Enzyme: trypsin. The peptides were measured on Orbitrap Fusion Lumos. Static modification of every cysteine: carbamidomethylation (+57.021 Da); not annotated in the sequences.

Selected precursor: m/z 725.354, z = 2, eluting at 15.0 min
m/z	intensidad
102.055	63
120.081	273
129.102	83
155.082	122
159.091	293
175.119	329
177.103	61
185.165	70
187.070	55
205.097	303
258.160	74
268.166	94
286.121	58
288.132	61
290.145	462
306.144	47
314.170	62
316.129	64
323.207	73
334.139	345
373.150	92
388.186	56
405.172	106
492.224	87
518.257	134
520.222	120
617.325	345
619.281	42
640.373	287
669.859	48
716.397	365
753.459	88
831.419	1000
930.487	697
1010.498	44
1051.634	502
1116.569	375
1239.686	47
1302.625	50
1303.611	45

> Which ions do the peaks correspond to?
m/z 175.119: y1 +R
m/z 290.145: y2 +D
m/z 405.172: y3 +D
m/z 518.257: y4 +I
m/z 617.325: y5 +V
m/z 716.397: y6 +V
m/z 831.419: y7 +D
m/z 930.487: y8 +V
m/z 1116.569: y9 +W
m/z 1302.625: y11 +GE
m/z 205.097: b2 +FG
m/z 334.139: b3 +E
m/z 520.222: b4 +W
m/z 619.281: b5 +V
m/z 316.129: b3-H2O
m/z 177.103: a2
m/z 306.144: a3
m/z 492.224: a4
m/z 187.070: int(GE)
m/z 314.170: int(VDV)
m/z 373.150: int(GEW)
m/z 102.055: imm E
m/z 120.081: imm F
m/z 159.091: imm W

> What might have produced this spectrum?
FGEWVDVVIDDR (firm)

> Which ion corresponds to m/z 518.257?
Ion y4 is the peak at m/z 518.257: the last 4 residues (IDDR), charge 1+.

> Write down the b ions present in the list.
b2, b3, b4 and b5.

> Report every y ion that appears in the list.
y1, y2, y3, y4, y5, y6, y7, y8, y9 and y11.